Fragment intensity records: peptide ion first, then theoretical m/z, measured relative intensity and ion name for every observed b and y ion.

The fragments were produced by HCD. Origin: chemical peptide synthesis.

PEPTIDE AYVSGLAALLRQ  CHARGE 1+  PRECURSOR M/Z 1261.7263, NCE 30
<peaks>
* 303.178	15 <y2>
* 416.262	12 <y3>
* 478.230	8 <b5>
* 591.314	27 <b6>
* 600.383	9 <y5>
* 662.351	39 <b7>
* 733.388	60 <b8>
* 841.525	11 <y8>
* 846.472	37 <b9>
* 1115.657	100 <b11>
</peaks>

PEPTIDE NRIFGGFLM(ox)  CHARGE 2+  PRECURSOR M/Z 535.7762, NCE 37
<peaks>
* 166.053	100 <y1>
* 271.151	9 <b2>
* 279.137	20 <y2>
* 384.235	3 <b3>
* 531.304	4 <b4>
* 588.325	3 <b5>
* 645.347	29 <b6>
* 792.415	55 <b7>
* 905.499	17 <b8>
</peaks>

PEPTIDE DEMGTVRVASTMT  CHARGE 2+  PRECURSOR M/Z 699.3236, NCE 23
<peaks>
* 120.066	31 <y1>
* 245.077	91 <b2>
* 251.106	96 <y2>
* 352.154	19 <y3>
* 376.117	20 <b3>
* 433.139	11 <b4>
* 439.186	38 <y4>
* 444.716	2 <b8(2+)>
* 480.234	21 <b9(2+)>
* 510.223	10 <y5>
* 523.750	8 <b10(2+)>
* 534.186	12 <b5>
* 574.274	49 <b11(2+)>
* 577.289	31 <y11(2+)>
* 609.291	8 <y6>
* 633.255	4 <b6>
* 639.794	34 <b12(2+)>
* 765.392	38 <y7>
* 789.356	18 <b7>
* 864.461	27 <y8>
* 888.424	27 <b8>
* 959.461	98 <b9>
* 965.508	13 <y9>
* 1022.530	57 <y10>
* 1046.494	37 <b10>
* 1147.541	100 <b11>
* 1153.570	23 <y11>
* 1278.582	20 <b12>
</peaks>

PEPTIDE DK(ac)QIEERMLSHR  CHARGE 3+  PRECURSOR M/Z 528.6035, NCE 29
<peaks>
* 175.119	9 <y1>
* 286.140	19 <b2>
* 399.210	4 <y3>
* 400.221	5 <y6(2+)>
* 414.198	9 <b3>
* 464.743	13 <y7(2+)>
* 471.238	2 <b7(2+)>
* 512.294	2 <y4>
* 529.264	39 <y8(2+)>
* 585.806	52 <y9(2+)>
* 649.835	100 <y10(2+)>
* 734.888	1 <y11(2+)>
</peaks>

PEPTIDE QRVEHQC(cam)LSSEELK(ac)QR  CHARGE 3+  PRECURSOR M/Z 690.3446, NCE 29
<peaks>
* 175.119	10 <y1>
* 285.167	3 <b2>
* 303.178	11 <y2>
* 325.672	13 <b5(2+)>
* 389.701	54 <b6(2+)>
* 469.717	86 <b7(2+)>
* 473.283	18 <y3>
* 513.278	21 <b4>
* 526.259	37 <b8(2+)>
* 569.775	26 <b9(2+)>
* 586.367	22 <y4>
* 613.291	3 <b10(2+)>
* 650.337	61 <b5>
* 677.812	10 <b11(2+)>
* 710.348	6 <y11(2+)>
* 715.410	29 <y5>
* 742.333	13 <b12(2+)>
* 778.395	18 <b6>
* 778.878	8 <y12(2+)>
* 798.875	7 <b13(2+)>
* 844.452	16 <y6>
* 883.928	3 <b14(2+)>
* 931.484	55 <y7>
* 938.426	3 <b7>
* 1018.516	100 <y8>
* 1131.600	32 <y9>
* 1291.631	26 <y10>
</peaks>

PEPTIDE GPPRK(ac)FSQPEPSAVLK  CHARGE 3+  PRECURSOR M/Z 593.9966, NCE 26
<peaks>
* 147.113	3 <y1>
* 155.081	7 <b2>
* 260.197	3 <y2>
* 307.697	3 <y6(2+)>
* 363.208	8 <b6(2+)>
* 406.724	7 <b7(2+)>
* 408.235	1 <b4>
* 420.745	47 <y8(2+)>
* 470.754	40 <b8(2+)>
* 519.280	4 <b9(2+)>
* 578.341	3 <b5>
* 583.801	13 <b10(2+)>
* 614.387	50 <y6>
* 711.362	1 <b13(2+)>
* 725.409	11 <b6>
* 743.430	5 <y7>
* 760.896	3 <b14(2+)>
* 764.928	2 <y13(2+)>
* 812.441	8 <b7>
* 813.454	45 <y14(2+)>
* 817.438	2 <b15(2+)>
* 840.483	100 <y8>
* 940.500	35 <b8>
* 968.541	2 <y9>
* 1055.573	3 <y10>
</peaks>

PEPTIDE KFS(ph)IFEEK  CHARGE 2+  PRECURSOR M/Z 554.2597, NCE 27
<peaks>
* 147.113	64 <y1>
* 276.155	100 <y2>
* 405.198	19 <y3>
* 443.169	5 <b3>
* 552.266	47 <y4>
* 556.253	3 <b4>
* 665.350	42 <y5>
* 703.321	10 <b5>
* 832.349	77 <y6>
* 961.407	23 <b7>
* 979.417	27 <y7>
</peaks>

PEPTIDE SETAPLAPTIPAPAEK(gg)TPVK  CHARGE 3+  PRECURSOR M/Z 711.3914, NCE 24
<peaks>
* 147.113	4 <y1>
* 217.082	27 <b2>
* 318.130	22 <b3>
* 343.234	3 <y3>
* 389.167	13 <b4>
* 444.282	1 <y4>
* 492.280	39 <y8(2+)>
* 576.325	48 <y10(2+)>
* 599.304	2 <b6>
* 632.867	4 <y11(2+)>
* 670.341	10 <b7>
* 686.420	2 <y5>
* 731.917	47 <y13(2+)>
* 767.435	17 <y14(2+)>
* 815.462	5 <y6>
* 823.977	3 <y15(2+)>
* 868.441	3 <b9>
* 872.504	100 <y16(2+)>
* 908.022	13 <y17(2+)>
* 958.546	9 <y18(2+)>
* 981.525	8 <b10>
* 983.552	25 <y8>
* 1054.589	4 <y9>
* 1151.642	58 <y10>
* 1462.826	8 <y13>
</peaks>

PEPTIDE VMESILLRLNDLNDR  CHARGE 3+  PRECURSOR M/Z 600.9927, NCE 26
<peaks>
* 175.119	2 <y1>
* 231.116	13 <b2>
* 360.159	3 <b3>
* 447.191	1 <b4>
* 508.268	3 <y8(2+)>
* 517.273	4 <y4>
* 564.810	7 <y9(2+)>
* 621.352	19 <y10(2+)>
* 677.894	8 <y11(2+)>
* 721.410	32 <y12(2+)>
* 785.931	100 <y13(2+)>
* 786.443	72 <b7>
* 851.451	25 <y14(2+)>
* 859.427	1 <y7>
</peaks>

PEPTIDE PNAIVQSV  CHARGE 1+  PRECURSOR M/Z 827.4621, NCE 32
<peaks>
* 205.118	1 <y2>
* 212.103	19 <b2>
* 283.140	100 <b3>
* 333.177	4 <y3>
* 396.224	55 <b4>
* 432.245	3 <y4>
* 495.293	17 <b5>
* 623.351	6 <b6>
* 710.383	3 <b7>
</peaks>

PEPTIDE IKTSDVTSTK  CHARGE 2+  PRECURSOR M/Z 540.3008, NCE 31
<peaks>
* 147.113	2 <y1>
* 242.186	22 <b2>
* 248.160	2 <y2>
* 335.193	4 <y3>
* 343.234	4 <b3>
* 436.240	5 <y4>
* 483.759	43 <y9(2+)>
* 535.309	6 <y5>
* 545.293	2 <b5>
* 644.361	2 <b6>
* 650.336	4 <y6>
* 737.368	17 <y7>
* 838.415	100 <y8>
* 966.510	6 <y9>
</peaks>

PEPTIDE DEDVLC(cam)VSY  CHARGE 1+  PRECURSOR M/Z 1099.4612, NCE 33
<peaks>
* 182.081	2 <y1>
* 245.077	22 <b2>
* 269.113	4 <y2>
* 360.104	100 <b3>
* 459.172	45 <b4>
* 572.256	12 <b5>
* 732.287	4 <b6>
</peaks>

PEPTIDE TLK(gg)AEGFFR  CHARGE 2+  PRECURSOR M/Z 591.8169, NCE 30
<peaks>
* 175.119	8 <y1>
* 215.139	15 <b2>
* 322.187	7 <y2>
* 457.277	34 <b3>
* 469.256	3 <y3>
* 484.751	59 <y7(2+)>
* 526.277	30 <y4>
* 528.314	4 <b4>
* 541.293	16 <y8(2+)>
* 655.320	34 <y5>
* 657.357	2 <b5>
* 726.357	100 <y6>
* 861.446	1 <b7>
* 968.495	69 <y7>
* 1081.579	1 <y8>
</peaks>

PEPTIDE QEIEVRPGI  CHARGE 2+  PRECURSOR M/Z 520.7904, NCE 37
<peaks>
* 132.102	7 <y1>
* 258.108	11 <b2>
* 286.176	31 <y3>
* 442.277	35 <y4>
* 455.243	25 <b8(2+)>
* 541.346	79 <y5>
* 670.388	100 <y6>
* 783.472	71 <y7>
* 912.515	18 <y8>
</peaks>